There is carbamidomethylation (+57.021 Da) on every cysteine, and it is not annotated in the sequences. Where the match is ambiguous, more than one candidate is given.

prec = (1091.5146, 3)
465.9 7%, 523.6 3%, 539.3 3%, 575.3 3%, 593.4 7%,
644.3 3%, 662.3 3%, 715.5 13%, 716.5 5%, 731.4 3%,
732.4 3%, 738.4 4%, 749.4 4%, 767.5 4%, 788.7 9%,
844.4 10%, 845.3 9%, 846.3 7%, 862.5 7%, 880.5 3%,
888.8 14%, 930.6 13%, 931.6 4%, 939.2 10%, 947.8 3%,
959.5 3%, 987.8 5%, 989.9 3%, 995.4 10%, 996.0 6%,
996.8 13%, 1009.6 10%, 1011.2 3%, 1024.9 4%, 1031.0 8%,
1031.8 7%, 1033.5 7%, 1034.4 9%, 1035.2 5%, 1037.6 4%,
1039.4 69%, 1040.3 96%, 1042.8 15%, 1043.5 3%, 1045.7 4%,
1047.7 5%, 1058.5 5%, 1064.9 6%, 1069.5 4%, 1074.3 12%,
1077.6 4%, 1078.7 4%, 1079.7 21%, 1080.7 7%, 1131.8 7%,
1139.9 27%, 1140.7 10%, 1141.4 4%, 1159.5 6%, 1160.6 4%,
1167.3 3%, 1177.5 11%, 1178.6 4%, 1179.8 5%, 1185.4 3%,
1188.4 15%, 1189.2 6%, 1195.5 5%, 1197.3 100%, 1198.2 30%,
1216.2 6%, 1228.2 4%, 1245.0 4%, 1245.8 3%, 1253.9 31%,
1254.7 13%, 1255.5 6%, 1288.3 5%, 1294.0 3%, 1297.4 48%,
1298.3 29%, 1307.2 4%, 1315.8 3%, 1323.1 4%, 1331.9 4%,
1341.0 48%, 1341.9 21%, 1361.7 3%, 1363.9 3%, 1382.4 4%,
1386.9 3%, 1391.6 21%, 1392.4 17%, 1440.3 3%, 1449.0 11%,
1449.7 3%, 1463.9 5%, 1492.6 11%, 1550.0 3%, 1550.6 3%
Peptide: SSDSDTSSIDTVSNTSLTSGEGVDSKPSVSGLR
Confidence: 99%
Also possible: none found
Modifications: none
Monoisotopic mass: 3271.5175 Da
Bonds covered: 15 of 32
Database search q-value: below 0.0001
Residues whose order the peaks leave open: S1-D3, T11-V12, S13-N14, S16-L17, T18-V23, S25-K26, P27-R33
Matched peaks: b6-H2O at 575.3, b6 at 593.4, b7-H2O at 662.3, y7 at 715.5, y7 isotope at 716.5, b8 at 767.5, y16++ at 788.7, b9 at 880.5, y18++ at 888.8, y9 at 930.6, y9 isotope at 931.6, y19++ at 939.2, b10 at 995.4, y21++ at 1039.4, y10 at 1045.7, y23++ at 1139.9, b12-H2O at 1177.5, b12-H2O isotope at 1178.6, b12 at 1195.5, y24++ at 1197.3, y25++ at 1253.9, y26++ at 1297.4, y27++ at 1341.0, y28++ at 1391.6, y29++ at 1449.0, y30++ at 1492.6

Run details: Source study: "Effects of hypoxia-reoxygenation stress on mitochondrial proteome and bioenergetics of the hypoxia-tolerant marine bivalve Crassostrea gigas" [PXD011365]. The sample under study is from Magallana gigas. The sample: material: gill mitochondria; extract: phosphoprotein-enriched mitochondrial proteins. Digestion: trypsin. Fragments were measured at unit resolution, so match them within 0.5 m/z.